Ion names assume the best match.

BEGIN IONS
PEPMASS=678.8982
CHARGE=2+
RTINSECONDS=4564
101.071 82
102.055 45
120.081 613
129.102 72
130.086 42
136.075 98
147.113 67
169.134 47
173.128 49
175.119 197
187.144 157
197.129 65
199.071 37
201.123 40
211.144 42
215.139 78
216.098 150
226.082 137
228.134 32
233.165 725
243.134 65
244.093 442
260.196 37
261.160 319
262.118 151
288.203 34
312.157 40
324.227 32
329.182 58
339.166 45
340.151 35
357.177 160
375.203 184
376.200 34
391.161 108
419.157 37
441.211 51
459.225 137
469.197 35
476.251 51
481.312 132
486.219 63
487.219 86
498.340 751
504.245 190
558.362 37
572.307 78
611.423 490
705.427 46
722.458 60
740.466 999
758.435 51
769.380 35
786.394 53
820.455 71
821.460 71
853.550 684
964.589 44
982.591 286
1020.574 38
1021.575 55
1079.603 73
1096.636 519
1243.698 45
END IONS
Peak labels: {"175.119": "y1", "288.203": "y2", "498.340": "y4", "611.423": "y5", "740.466": "y6", "853.550": "y7", "1096.636": "y9", "1243.698": "y10", "261.160": "b2", "504.245": "b4", "481.312": "y4-NH3", "722.458": "y6-H2O", "1079.603": "y9-NH3", "487.219": "b4-NH3", "233.165": "a2", "476.251": "a4", "211.144": "internal IP", "216.098": "internal QD-CO", "243.134": "internal IE", "244.093": "internal QD", "324.227": "internal IPL", "357.177": "internal QDI", "391.161": "internal FQD", "486.219": "internal QDIE", "101.071": "immonium Q", "102.055": "immonium E", "120.081": "immonium F"}
Peptide call: LFQDIEIPLLR
Certainty: almost certain, 99%
Calculated mass: 1355.7813 Da
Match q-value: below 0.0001
Source protein: DNA polymerase I (polA, A0A1H4MRN5)
Measured neutral mass: 1355.782 Da
Residues whose order the peaks leave open: Q3-D4, P8-L9
Probable second peptide in the scan: TLNTLNEVQSLDFGQLLK (3+), giving y1 147.113, b2 215.139, y2 260.196, b3 329.182, y5 558.362, y6 705.427, b7 786.394, y7 820.455, y9 1020.574

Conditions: Species: Maribacter sp. MAR_2009_72. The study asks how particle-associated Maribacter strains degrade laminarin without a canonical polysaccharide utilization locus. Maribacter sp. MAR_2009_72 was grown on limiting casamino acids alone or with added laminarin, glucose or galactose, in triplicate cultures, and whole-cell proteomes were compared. The sample: strain: MAR_2009_72 (DSM 29384); material: cells; medium: HaHa_100V with 0.3 g/L casamino acids; treatment: galactose; dose: 2 g/L; time: harvest at OD600 0.25. Enzyme used for proteolysis: trypsin. Note that the data were acquired on Q Exactive HF with HCD fragmentation.